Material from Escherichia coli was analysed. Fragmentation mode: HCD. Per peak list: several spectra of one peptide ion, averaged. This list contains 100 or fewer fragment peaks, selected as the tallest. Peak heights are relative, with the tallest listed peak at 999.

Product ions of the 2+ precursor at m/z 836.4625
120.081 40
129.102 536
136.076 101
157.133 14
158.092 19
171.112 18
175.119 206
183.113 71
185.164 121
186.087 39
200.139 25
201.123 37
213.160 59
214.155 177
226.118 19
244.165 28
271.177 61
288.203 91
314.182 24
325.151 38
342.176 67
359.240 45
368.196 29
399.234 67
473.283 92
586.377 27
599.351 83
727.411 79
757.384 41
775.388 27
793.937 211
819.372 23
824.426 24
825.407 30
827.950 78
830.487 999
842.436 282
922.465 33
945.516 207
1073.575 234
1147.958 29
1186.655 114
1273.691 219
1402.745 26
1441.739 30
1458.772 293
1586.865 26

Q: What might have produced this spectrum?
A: [Methyl]-AKGQSLQDPFLNALR (0.99)

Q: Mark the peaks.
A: y(1) (175.119); y(2) (288.203); y(3) (359.240); y(4) (473.283); y(7) (830.487); y(8) (945.516); y(9) (1073.575); y(10) (1186.655); y(11) (1273.691); y(13) (1458.772); y(14) (1586.865); y(14)^2 (793.937); b(2) (214.155); b(3) (271.177); b(4) (399.234); b(6) (599.351); b(7) (727.411); b(8) (842.436); y(1)-NH3 (158.092); y(13)-NH3 (1441.739); b(8)-H2O (824.426); b(8)-NH3 (825.407); b(9)-NH3 (922.465); parent-NH3^2 (827.950); SL-H2O internal (183.113); GQ internal (186.087); SL internal (201.123); KGQ internal (314.182); imm(F) (120.081)

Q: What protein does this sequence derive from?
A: RNA-binding protein Hfq (hfq, P0A6X3), residues 2 to 16.

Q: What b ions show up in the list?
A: b2, b3, b4, b6, b7 and b8.

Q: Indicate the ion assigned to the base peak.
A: m/z 830.487, ion y(7), the last 7 residues (PFLNALR), charge 1+.

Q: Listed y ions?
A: y1, y2, y3, y4, y7, y8, y9, y10, y11, y13 and y14.